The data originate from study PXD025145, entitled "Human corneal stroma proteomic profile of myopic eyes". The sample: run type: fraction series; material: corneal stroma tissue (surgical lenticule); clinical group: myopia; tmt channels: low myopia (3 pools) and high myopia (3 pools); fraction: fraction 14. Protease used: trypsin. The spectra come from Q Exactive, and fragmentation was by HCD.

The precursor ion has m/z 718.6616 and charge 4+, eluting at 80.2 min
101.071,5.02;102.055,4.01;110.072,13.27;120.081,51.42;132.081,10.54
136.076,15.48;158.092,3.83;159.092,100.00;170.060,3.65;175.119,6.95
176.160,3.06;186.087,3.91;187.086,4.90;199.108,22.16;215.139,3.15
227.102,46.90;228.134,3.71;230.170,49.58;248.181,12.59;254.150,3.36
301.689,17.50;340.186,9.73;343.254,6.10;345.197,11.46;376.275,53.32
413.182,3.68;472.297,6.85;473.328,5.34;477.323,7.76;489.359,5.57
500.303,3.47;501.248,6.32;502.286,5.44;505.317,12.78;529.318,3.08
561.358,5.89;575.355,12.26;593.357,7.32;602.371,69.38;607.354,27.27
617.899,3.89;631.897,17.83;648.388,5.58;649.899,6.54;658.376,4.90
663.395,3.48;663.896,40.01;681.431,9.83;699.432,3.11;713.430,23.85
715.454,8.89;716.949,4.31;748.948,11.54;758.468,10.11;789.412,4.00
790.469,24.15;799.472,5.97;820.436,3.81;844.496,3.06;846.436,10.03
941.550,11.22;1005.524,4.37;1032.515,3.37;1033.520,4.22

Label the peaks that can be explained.
376.28 (y1 +K(tmt)); 505.32 (y2 +E); 602.37 (y3 +P); 301.69 (y3 2+); 715.45 (y4 +L); 844.50 (y5 +E); 941.55 (y6 +P); 345.20 (b1 +(tmt)-D); 502.29 (b5 2+); 607.35 (b7 2+ +PL); 663.90 (b8 2+ +L); 713.43 (b9 2+ +V); 748.95 (b10 2+ +A); 799.47 (b11 2+ +T); 790.47 (b11-H2O 2+); 199.11 (int PE-CO); 227.10 (int PE); 340.19 (int PEL); 413.18 (int WPE); 102.06 (imm E); 120.08 (imm F); 159.09 (imm W); 230.17 (tag ion)

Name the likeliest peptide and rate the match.
(tmt)-DK(tmt)PM(ox)GPLLVATFWPELPEK(tmt) [0.99]

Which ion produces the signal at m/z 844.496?
m/z 844.496: y5, the last 5 residues (ELPEK), charge 1+.

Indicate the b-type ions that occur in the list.
b1, b5, b7, b8, b9, b10 and b11.

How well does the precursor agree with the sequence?
The calculated m/z comes out at 718.6629, for an error of -1.8 ppm.